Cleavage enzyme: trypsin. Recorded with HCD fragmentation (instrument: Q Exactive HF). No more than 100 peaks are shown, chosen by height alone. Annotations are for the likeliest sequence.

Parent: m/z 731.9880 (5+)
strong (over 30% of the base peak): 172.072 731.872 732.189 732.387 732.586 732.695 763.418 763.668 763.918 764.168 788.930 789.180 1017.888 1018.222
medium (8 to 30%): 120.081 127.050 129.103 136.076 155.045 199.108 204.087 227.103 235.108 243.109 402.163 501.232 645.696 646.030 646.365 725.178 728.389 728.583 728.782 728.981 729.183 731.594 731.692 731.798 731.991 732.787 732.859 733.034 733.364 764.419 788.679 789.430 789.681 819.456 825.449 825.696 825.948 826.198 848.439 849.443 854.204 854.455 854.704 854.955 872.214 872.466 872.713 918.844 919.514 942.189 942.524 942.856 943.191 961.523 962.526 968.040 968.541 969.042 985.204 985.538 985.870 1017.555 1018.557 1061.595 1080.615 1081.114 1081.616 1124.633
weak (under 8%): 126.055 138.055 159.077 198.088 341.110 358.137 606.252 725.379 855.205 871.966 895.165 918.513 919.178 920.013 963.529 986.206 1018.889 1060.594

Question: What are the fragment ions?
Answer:
120.081,imm. F
155.045,b2-NH3
172.072,b2
243.109,b3
341.110,b4-NH3
358.137,b4
606.252,b6
645.696,y17+++
646.030,y17+++ 13C
646.365,internal PAHINL
728.389,p-H2O^5
728.583,p-NH3^5
728.782,p-NH3^5 13C
728.981,p-NH3^5 13C2
729.183,p-NH3^5 13C3
918.513,y25+++
918.844,y25+++ 13C
919.178,y25+++ 13C2
919.514,y25+++ 13C3
942.189,y26+++
942.524,y26+++ 13C
942.856,y26+++ 13C2
943.191,y26+++ 13C3
968.040,y17++
968.541,y17++ 13C
969.042,y17++ 13C2
985.204,y27+++
985.538,y27+++ 13C
985.870,y27+++ 13C2
986.206,y27+++ 13C3
1017.555,y28+++
1017.888,y28+++ 13C
1018.222,y28+++ 13C2
1018.557,y28+++ 13C3
1080.615,y19++
1081.114,y19++ 13C
1081.616,y19++ 13C2

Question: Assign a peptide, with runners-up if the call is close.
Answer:
- GNADFTPEAAQVAHSPKPPAHINLRPSPNIQQPR - 99%
Apparently also in the isolation window: DASGAVIEEQITTK, 2+, precursor 731.38. Ions: b5 402.163, b6 501.232, y7 848.439, y8 961.523, y9 1060.594